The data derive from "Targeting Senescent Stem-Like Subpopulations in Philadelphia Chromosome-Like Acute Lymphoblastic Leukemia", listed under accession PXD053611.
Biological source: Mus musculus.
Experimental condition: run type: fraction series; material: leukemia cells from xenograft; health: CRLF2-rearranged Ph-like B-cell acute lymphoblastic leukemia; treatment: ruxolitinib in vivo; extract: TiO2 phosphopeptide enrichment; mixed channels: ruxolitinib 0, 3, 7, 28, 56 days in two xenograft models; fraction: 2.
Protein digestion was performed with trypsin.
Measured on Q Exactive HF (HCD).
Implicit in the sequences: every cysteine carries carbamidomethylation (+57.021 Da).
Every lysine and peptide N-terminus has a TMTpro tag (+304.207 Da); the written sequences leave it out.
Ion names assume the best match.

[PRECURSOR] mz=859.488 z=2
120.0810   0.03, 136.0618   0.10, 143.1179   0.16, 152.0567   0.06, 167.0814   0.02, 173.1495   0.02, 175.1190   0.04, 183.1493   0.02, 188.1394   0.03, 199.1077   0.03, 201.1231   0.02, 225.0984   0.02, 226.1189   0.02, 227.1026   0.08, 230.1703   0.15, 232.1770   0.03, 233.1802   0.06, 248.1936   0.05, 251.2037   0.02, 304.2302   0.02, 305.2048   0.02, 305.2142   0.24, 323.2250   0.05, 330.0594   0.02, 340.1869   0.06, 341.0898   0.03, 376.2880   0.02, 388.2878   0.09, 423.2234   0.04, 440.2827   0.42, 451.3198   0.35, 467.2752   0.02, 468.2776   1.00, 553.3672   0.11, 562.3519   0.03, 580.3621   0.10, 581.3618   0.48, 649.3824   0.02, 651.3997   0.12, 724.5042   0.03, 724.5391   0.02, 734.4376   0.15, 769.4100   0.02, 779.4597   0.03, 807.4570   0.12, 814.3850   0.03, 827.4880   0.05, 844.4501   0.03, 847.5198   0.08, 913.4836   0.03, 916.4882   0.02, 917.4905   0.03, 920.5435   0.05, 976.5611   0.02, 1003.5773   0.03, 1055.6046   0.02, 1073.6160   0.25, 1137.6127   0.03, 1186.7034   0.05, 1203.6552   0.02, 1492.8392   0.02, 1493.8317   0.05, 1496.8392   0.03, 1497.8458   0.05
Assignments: 451.3198: y1; 580.3621: y2; 651.3997: y3; 1137.6127: y7; 468.2776: b1; 581.3618: b2; 807.4570: b4; 920.5435: b5; 562.3519: y2-H2O; 734.4376: y4-CH4SO; 847.5198: y5-CH4SO; 976.5611: y6-CH4SO; 1073.6160: y7-CH4SO; 1186.7034: y8-CH4SO; 1003.5773: b6-CH4SO; 1203.6552: b8-CH4SO; 440.2827: a1; 553.3672: a2; 779.4597: a4; 827.4880: precursor-CH4SO^2+; 199.1077: int. PE-CO; 227.1026: int. PE; 340.1869: int. LPE; 305.2142: intact tag
Potential peptides:
1. YLPELM[Oxidation]AEK: high, 99%
Mods: oxidation on M6
Theoretical neutral mass: 1716.9617 Da
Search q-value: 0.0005
Observed mass: 1716.961 Da
Stretches of unproven order: P3-E4